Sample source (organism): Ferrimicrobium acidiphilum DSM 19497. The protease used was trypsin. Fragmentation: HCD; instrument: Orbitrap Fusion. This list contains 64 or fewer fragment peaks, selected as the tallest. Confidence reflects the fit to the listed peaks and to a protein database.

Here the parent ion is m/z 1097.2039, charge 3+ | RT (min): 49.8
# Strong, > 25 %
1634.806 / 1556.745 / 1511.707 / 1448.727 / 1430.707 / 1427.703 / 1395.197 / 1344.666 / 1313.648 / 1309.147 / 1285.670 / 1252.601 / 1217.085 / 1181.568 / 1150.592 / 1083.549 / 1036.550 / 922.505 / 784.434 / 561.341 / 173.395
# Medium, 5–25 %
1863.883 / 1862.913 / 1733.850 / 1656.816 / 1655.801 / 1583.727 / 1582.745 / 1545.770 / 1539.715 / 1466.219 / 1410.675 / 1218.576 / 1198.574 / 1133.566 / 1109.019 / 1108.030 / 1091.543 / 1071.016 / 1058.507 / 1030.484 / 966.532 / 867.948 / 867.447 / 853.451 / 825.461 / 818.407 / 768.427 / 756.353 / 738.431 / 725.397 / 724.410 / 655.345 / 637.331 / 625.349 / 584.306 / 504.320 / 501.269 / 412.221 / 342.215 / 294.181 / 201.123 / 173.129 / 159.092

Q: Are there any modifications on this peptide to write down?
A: No, none.

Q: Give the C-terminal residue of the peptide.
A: Lysine, i.e. K.

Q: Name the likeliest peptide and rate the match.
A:
1. KVNPWIDLGFDYWVENYNNPTYGPLFK (99%)

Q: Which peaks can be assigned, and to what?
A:
159.092  imm. W
294.181  y2
342.215  b3
504.320  y4
561.341  y5
625.349  b5
724.410  y6
738.431  b6
825.461  y7
853.451  b7
867.447  b14 2+
867.948  b14 2+ isotope
922.505  y8
966.532  b8
1036.550  y9
1091.543  parent-NH3 3+
1133.566  y10-NH3
1150.592  y10
1285.670  b11
1313.648  y11
1410.675  y12-NH3
1427.703  y12
1430.707  b12-H2O
1448.727  b12
1539.715  y13-NH3
1556.745  y13
1634.806  b13
1655.801  y14
1656.816  y14 isotope
1733.850  b14
1862.913  b15